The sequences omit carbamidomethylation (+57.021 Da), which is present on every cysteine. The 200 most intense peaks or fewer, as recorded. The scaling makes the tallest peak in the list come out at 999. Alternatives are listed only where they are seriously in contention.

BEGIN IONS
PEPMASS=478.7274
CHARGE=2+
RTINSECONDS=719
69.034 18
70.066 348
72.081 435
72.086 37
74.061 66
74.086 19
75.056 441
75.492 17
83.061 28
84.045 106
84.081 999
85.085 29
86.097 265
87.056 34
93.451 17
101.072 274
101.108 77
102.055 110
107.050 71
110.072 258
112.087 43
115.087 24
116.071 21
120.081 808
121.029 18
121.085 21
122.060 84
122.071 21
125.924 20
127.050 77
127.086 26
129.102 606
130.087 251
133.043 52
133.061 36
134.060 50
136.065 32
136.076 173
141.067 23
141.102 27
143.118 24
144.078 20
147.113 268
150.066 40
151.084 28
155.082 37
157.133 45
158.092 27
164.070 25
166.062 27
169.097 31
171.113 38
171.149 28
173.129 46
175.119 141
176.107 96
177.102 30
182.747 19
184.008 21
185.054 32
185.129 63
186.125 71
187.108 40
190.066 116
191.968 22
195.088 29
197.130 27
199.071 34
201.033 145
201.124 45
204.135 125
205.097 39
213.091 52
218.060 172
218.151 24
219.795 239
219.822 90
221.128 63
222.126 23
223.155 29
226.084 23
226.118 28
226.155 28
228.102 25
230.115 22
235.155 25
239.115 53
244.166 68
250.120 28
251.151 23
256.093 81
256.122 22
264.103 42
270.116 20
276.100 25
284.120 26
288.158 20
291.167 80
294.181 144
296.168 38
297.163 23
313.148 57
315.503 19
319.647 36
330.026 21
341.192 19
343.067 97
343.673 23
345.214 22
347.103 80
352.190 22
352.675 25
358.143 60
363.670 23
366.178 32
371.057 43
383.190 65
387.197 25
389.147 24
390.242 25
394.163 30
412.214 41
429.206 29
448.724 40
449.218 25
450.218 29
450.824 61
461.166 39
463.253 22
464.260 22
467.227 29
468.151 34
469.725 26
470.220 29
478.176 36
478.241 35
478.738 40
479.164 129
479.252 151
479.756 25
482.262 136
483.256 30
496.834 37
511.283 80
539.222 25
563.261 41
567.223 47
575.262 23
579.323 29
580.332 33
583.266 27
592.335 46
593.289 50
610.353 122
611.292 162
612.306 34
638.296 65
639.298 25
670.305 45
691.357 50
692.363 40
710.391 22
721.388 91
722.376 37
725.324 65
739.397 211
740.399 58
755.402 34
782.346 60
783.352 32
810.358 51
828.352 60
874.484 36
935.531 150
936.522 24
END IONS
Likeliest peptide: no peptide assigned
Neutral mass: 955.440 Da

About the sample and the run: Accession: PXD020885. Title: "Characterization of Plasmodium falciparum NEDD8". This one is from Saccharomyces cerevisiae. Proteins were proteolysed with trypsin. Spectra were acquired by HCD fragmentation; the instrument was Q Exactive HF.